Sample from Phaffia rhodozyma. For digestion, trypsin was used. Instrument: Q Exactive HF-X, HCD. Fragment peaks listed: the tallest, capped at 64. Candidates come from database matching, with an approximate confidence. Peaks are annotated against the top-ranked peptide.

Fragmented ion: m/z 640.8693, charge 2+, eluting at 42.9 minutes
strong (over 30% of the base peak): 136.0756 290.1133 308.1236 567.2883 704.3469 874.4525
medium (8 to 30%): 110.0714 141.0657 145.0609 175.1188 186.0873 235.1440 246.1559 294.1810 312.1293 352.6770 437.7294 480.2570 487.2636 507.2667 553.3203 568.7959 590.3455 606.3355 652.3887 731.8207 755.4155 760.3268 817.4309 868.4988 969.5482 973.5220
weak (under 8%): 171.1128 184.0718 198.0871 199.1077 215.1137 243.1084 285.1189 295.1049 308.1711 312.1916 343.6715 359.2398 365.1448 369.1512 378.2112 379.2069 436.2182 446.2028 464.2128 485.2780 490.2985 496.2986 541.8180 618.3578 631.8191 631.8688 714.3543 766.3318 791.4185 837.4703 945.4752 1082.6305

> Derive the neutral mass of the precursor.
Neutral mass: 1279.724 Da; formula: (m/z − 1.00728) × 2.

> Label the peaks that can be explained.
110.07 = imm. H | 171.11 = a2 | 175.12 = y1 | 199.11 = b2 | 294.18 = b3-H2O | 312.19 = b3 | 378.21 = y6^2 | 485.28 = y8^2 | 490.30 = y4 | 541.82 = y9^2 | 590.35 = y10^2 | 618.36 = y5 | 631.87 = precursor-H2O^2 | 755.42 = y6 | 868.50 = y7 | 969.55 = y8 | 1082.63 = y9

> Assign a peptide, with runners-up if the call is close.
- TPLTLHQTLTR, 99%
Probably co-isolated: GSYVGIHSTGFR, charge 2, m/z 640.82; its peaks: 145.06 = b2 | 308.12 = b3 | 379.21 = y3 | 464.21 = b5 | 480.26 = y4 | 567.29 = y5 | 704.35 = y6 | 714.35 = b7 | 817.43 = y7 | 874.45 = y8 | 973.52 = y9